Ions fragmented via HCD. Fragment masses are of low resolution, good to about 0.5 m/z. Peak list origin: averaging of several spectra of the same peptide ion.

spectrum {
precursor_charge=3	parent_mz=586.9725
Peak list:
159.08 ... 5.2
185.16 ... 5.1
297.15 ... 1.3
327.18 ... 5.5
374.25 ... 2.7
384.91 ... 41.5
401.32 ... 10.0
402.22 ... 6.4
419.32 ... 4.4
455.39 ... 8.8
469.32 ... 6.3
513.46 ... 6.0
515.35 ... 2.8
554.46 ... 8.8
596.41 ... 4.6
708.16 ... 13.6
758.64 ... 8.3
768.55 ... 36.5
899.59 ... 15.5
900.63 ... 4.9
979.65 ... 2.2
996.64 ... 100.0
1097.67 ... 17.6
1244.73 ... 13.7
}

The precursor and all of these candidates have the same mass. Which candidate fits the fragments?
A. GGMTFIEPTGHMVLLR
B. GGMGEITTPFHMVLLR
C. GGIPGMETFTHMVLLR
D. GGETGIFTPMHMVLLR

Candidate D.

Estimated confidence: confident, 99%
Interpreted peaks:
- b(4)-H2O, 327.18
- a(5), 374.25
- y(6)^2+, 384.91
- y(3), 401.32
- b(6), 515.35
- y(12)^2+, 708.16
- y(13)^2+, 758.64
- y(6), 768.55
- y(7), 899.59
- y(7) iso1, 900.63
- y(8)-NH3, 979.65
- y(8), 996.64
- y(9), 1097.67
- y(10), 1244.73